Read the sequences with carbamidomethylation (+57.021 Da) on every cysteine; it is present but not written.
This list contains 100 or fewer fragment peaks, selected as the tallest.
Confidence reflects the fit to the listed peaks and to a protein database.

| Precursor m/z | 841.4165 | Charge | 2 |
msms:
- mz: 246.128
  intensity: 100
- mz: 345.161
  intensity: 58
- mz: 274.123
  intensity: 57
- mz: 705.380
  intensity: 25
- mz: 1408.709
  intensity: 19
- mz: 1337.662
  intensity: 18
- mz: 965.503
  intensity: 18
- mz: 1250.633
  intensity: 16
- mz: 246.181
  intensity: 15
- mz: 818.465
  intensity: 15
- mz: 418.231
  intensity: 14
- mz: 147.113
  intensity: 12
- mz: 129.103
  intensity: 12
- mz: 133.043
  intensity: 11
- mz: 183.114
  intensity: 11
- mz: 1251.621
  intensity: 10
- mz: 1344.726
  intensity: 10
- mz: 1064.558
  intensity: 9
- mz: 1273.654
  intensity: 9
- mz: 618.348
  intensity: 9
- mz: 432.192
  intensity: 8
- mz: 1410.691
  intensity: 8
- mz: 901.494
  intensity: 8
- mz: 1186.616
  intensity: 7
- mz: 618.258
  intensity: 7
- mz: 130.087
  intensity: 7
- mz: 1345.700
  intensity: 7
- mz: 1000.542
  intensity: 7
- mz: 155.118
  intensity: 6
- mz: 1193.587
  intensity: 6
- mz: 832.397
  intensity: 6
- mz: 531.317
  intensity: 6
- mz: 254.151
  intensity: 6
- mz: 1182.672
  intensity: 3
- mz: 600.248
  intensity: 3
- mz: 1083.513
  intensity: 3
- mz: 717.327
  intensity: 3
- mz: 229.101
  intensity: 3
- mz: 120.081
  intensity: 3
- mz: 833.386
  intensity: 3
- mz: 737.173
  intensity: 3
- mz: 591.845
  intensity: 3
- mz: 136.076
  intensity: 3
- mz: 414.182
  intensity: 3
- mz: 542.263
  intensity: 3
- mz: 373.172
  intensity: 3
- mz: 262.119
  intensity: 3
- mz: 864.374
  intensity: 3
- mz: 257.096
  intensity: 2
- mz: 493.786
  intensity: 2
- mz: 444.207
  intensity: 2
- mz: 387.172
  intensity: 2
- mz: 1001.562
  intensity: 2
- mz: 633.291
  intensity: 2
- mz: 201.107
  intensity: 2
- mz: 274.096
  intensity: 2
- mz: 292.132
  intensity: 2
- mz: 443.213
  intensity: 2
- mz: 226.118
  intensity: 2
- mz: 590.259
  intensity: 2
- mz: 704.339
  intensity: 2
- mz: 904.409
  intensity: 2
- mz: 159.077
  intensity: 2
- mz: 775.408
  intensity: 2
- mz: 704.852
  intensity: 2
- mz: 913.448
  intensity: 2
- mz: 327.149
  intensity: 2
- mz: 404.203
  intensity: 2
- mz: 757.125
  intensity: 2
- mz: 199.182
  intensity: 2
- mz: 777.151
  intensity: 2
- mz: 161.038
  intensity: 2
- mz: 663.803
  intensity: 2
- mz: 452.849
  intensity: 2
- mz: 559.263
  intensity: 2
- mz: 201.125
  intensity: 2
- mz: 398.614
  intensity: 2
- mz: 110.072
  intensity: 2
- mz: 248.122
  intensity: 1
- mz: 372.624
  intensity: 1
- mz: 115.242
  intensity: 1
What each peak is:
mz,ion
246.13,a2
345.16,b3
274.12,b2
705.38,y7
1408.71,y14
1337.66,y13
965.50,y9
1250.63,y12
246.18,y2
818.47,y8
418.23,y4
147.11,y1
129.10,y1-H2O
133.04,a1
183.11,internal IS-H2O
1064.56,y10
618.35,y6
432.19,b4
618.26,b6
130.09,y1-NH3
832.40,precursor-H2O^2
531.32,y5
600.25,b6-H2O
717.33,b7
414.18,b4-H2O
373.17,internal SGEV
590.26,a6
159.08,internal AS
704.85,y14^2
913.45,b9-CH4SO
327.15,b3-H2O
201.13,internal IS
Matches:
#1 CLASGEVM[+15.9949]ISSLGDVK: 0.99
Molecular formula: C69H120N18O26S2; Precursor mass error: +7.2 ppm; Bond coverage: 12 of 15; Species: Homo sapiens; Precursor neutral mass: 1680.818 Da; Order taken from the database: C1-L2, G5-E6, G13-D14

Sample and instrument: The biological material was derived from Homo sapiens. FFPE tissue microdissection, protein extraction, digestion, LC-MS/MS on Q Exactive; total protein approach quantification. Experimental condition: material: colorectal tissue, microdissected cells (FFPE); clinical group: adenoma. Which fragmentation method? HCD.